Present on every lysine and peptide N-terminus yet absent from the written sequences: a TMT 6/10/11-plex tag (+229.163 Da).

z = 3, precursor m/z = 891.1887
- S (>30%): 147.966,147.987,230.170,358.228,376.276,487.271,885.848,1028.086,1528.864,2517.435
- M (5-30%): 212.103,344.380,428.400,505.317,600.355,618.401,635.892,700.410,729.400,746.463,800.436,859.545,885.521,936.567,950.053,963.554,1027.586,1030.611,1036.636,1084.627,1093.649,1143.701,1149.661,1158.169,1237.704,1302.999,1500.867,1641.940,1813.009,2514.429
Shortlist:
#1 QEIEALKEEIGNIQLEK	99%
Theoretical neutral mass: 2670.5412 Da; Explained intensity: 60%; Precursor neutral mass: 2670.544 Da; Order not shown by the fragments: L6-K7, G11-N12
Ions assigned:
- tag ion, 230.170
- y1+, 376.276
- b9+, 1528.864
- b1+, 358.228
- b2+, 487.271
- y14-NH3++, 1028.086
- b7++, 635.892
- b12+, 1813.009
- y3+, 618.401
- b4+, 729.400
- y5+, 859.545
- y7+, 1030.611
- b5+, 800.436
- y2+, 505.317
- y4+, 746.463
- a9+, 1500.867
- b10+, 1641.940
- precursor-NH3+++, 885.521
- b8++, 700.410
- b3+, 600.355
- y12++, 936.567
- y15-NH3++, 1084.627
- b14++, 1027.586
- y8+, 1143.701
- b13++, 963.554

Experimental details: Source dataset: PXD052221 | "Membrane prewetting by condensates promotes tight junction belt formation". Taxon: Canis lupus familiaris. Conditions of this sample: strain: MDCK-II. Cleavage enzyme: trypsin. Acquired on Orbitrap Fusion Lumos.